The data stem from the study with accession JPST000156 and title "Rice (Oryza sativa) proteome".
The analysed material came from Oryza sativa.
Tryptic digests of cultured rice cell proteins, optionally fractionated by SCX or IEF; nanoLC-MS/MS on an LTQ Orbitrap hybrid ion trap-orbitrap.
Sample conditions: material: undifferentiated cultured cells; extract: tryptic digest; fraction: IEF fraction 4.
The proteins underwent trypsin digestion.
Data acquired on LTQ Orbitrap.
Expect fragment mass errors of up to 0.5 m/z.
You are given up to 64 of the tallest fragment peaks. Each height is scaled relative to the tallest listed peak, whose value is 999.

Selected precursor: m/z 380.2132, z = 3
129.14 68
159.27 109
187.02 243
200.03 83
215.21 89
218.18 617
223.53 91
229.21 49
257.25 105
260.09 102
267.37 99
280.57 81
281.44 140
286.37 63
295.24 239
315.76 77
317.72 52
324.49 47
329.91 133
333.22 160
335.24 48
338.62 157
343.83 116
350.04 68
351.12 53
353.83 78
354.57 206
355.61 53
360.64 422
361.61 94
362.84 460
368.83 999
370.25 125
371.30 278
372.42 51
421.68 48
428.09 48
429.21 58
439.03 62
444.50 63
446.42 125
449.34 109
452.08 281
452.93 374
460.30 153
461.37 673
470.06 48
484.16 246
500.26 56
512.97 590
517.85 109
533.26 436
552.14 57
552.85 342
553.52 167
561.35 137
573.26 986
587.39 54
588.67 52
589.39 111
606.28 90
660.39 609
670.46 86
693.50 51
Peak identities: y2 at 218.18, y3 at 333.22, y4 at 446.42, y5 at 533.26, y5²⁺ at 267.37, y10²⁺ at 512.97, b6 at 606.28, b7 at 693.50, b9²⁺ at 461.37, y1-H2O at 129.14, a3 at 257.25
Rank 1: NGLHALSIDAK (0.99)
Monoisotopic mass: 1137.6142 Da
Share of listed intensity explained: 25%